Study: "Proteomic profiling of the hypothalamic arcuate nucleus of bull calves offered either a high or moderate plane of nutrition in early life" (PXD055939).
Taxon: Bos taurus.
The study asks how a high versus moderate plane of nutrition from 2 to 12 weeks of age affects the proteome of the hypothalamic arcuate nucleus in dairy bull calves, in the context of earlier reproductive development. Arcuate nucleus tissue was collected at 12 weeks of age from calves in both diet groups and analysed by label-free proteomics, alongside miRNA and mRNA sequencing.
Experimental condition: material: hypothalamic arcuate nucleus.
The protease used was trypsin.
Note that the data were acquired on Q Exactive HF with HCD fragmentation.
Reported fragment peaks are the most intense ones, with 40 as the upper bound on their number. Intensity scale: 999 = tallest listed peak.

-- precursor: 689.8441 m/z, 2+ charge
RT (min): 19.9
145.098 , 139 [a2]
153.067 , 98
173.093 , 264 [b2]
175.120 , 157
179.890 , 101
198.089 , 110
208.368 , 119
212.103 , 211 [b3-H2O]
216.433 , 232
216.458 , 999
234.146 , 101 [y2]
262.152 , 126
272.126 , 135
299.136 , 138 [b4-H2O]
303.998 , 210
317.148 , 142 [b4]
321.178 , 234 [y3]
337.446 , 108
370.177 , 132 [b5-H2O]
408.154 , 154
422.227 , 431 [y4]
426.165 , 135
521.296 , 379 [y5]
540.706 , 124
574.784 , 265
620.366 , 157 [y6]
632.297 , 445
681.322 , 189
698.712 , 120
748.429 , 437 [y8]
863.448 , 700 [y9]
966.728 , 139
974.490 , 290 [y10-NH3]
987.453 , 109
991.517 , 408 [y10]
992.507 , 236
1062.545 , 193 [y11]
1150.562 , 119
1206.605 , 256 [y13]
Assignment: ATGSAQDGAVVTSSK [99%]
Modified residues: none
Formula: C55H95N17O24
Monoisotopic mass: 1377.6736 Da
Error: +0.0 ppm
Measured neutral mass: 1377.674 Da
Stretches of unproven order: A1-T2, G3-S4, G8-A9, S14-K15